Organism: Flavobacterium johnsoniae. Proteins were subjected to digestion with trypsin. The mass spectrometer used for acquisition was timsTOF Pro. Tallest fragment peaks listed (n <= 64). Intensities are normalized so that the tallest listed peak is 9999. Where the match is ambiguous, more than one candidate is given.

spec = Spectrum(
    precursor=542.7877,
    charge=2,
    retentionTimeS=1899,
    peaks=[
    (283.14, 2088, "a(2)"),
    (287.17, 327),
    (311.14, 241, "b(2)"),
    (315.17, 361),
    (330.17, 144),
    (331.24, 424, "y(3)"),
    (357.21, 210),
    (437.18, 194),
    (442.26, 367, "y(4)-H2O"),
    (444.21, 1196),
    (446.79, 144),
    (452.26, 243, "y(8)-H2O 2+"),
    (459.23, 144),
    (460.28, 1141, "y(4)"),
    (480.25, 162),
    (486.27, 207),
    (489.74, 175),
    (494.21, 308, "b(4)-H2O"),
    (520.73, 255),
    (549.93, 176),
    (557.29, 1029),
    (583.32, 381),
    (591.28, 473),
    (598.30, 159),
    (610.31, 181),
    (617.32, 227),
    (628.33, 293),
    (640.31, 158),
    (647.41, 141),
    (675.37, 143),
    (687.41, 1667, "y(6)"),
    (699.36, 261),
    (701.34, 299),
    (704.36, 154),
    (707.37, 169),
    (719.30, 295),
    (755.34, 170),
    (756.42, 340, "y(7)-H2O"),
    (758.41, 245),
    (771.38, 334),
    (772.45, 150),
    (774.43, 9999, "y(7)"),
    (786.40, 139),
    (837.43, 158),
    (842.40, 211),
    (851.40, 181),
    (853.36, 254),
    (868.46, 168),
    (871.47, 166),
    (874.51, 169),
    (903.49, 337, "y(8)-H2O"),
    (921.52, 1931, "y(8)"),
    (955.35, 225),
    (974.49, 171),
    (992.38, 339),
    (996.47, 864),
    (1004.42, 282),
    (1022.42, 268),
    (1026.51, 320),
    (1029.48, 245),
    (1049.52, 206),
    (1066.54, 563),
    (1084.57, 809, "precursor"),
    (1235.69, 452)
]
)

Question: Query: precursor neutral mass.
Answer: 1083.561 Da; that is (m/z − 1.00728) times 2.

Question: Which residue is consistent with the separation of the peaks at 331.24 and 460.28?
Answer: The residue mass of glutamate (E) is 129.04, which matches the gap of 129.04.

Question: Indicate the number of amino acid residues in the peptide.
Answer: The peptide has 9 residues.

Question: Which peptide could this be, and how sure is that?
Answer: YFSNIEIAK, confident

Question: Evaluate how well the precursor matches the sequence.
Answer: With a calculated m/z of 542.7873, the error comes to +0.7 ppm.

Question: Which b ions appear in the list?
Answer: b2.